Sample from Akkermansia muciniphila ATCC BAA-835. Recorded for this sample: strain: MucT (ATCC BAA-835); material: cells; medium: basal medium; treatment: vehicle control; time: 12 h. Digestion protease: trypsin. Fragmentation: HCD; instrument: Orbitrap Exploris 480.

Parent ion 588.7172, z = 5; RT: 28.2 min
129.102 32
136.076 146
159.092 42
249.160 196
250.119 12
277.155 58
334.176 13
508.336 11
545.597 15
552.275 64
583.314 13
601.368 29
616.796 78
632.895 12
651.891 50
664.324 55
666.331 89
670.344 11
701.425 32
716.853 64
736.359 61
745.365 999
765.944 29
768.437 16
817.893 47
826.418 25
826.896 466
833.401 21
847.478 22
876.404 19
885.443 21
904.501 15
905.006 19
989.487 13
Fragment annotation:
508.336  y9 2+
601.368  y11 2+ +GE
651.891  y12 2+ +T
701.425  y13 2+ +V
765.944  y14 2+ +E
847.478  y15 2+ +Y
904.501  y16 2+ +N
670.344  b6
833.401  b7 +Y
129.102  y1-H2O
136.076  imm Y
159.092  imm W
905.006  y16 2+ isotope
Rank 1: ILQEEGYIWNYEVTGEGSKKQIKVK
Posterior probability: 0.90
PTMs: none | Calculated monoisotopic mass: 2938.5440 Da | Precursor mass error: +1.9 ppm | Backbone bonds with an ion: 9 of 24 | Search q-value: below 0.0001 | Source protein: Small ribosomal subunit protein uS8 (rpsH, B2UQM4) | Protein positions: 40-64 | Precursor neutral mass: 2938.550 Da | Residues the ladder does not order: I1-G6, I8-W9, G15-E16, G17-K25